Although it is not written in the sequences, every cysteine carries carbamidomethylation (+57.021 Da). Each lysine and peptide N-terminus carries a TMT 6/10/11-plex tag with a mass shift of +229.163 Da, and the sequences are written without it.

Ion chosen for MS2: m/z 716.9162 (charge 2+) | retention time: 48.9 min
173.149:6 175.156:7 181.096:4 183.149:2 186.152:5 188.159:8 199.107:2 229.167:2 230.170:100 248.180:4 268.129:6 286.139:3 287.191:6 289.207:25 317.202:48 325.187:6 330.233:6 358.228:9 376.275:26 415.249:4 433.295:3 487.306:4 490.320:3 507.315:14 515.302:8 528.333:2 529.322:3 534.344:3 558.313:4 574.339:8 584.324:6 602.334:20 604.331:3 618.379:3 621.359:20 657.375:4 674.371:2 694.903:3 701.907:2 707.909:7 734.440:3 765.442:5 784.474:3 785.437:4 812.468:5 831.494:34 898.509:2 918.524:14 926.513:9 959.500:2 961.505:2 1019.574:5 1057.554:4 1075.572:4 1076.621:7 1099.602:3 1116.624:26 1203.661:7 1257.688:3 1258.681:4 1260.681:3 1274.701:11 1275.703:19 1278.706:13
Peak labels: internal PT-H2O = 181.096 | internal PT = 199.107 | intact tag = 230.170 | internal PTS-H2O = 268.129 | internal PTS = 286.139 | a1+ = 289.207 | b1+ = 317.202 | internal PLN = 325.187 | y1+ = 376.275 | a3+ = 487.306 | y2+ = 507.315 | b3+ = 515.302 | a4+ = 574.339 | b4-H2O+ = 584.324 | b4+ = 602.334 | y3-NH3+ = 604.331 | y3+ = 621.359 | p-H2O++ = 707.909 | y4+ = 734.440 | a6+ = 784.474 | b6+ = 812.468 | y5+ = 831.494 | y6+ = 918.524 | b7+ = 926.513 | y7+ = 1019.574 | b8+ = 1057.554 | y8-NH3+ = 1099.602 | y8+ = 1116.624
Candidate peptides:
  SPTSPLNMK - 0.99
Molecular formula: C57[13C]8H111N13[15N]2O18S
Precursor mass error: +1.2 ppm
Intensity explained: 70%
Precursor neutral mass: 1431.818 Da

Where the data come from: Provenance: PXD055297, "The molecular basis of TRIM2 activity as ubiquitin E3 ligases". The study covers Homo sapiens and Mus musculus. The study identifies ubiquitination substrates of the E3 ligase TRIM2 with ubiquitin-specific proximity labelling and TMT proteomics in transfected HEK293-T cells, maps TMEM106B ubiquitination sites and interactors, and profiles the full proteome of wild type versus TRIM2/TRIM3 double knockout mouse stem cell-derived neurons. The proteins were cleaved with trypsin. Peptide fragmentation: HCD.